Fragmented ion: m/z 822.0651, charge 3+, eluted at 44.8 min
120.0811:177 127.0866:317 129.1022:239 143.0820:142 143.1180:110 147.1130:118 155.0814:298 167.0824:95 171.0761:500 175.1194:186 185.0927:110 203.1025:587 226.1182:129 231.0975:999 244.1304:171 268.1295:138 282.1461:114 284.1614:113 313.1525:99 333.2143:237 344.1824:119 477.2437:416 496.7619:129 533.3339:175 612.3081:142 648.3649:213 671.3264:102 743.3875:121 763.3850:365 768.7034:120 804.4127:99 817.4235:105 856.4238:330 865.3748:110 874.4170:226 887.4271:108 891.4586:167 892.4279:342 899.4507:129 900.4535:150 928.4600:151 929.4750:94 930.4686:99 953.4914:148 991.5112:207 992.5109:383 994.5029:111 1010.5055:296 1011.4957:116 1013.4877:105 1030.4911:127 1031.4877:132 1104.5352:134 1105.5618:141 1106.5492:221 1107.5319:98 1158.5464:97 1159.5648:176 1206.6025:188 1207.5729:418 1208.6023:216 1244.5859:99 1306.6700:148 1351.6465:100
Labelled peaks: [(147.1130, "y1 +K"), (333.2143, "y3 +SV"), (533.3339, "y5 +SI"), (648.3649, "y6 +N[Deamidated]"), (763.3850, "y7 +D"), (892.4279, "y8 +Q[Deamidated]"), (1207.5729, "y11 +TDV"), (231.0975, "b2 +TE"), (344.1824, "b3 +I"), (899.4507, "b8"), (1030.4911, "b9 +M"), (1158.5464, "b10 +Q"), (129.1022, "y1-H2O"), (874.4170, "y8-H2O"), (671.3264, "b12-NH3++"), (203.1025, "a2"), (313.1525, "int(PSQ)"), (1031.4877, "b9 13C")]
Candidates, best first: {"TEIDKPSQMQVTDVQ[Deamidated]DN[Deamidated]SISVK": "98%"}
Formula: C102H170N26O42S
Calculated monoisotopic mass: 2463.1687 Da
Error: +1.9 ppm
Matched intensity: 38%
Protein: Fibronectin (FN1, P02751)
Protein positions: 1631-1652
Species: Homo sapiens
Stretches of unproven order: T1-E2, D4-Q8, T12-V14, S18-I19, S20-V21

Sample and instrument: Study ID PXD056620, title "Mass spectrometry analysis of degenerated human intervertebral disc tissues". Sample from Homo sapiens. Degenerated human intervertebral disc tissues from patients undergoing surgery for low back pain were graded histologically as mild or severe degeneration. Label-free proteomics compared protein abundance between the two groups, with matched plasma also analysed. Conditions of this sample: material: intervertebral disc; clinical group: degenerative disc disease. Enzyme: trypsin. The measurements used Q Exactive HF as the mass spectrometer and HCD for fragmentation.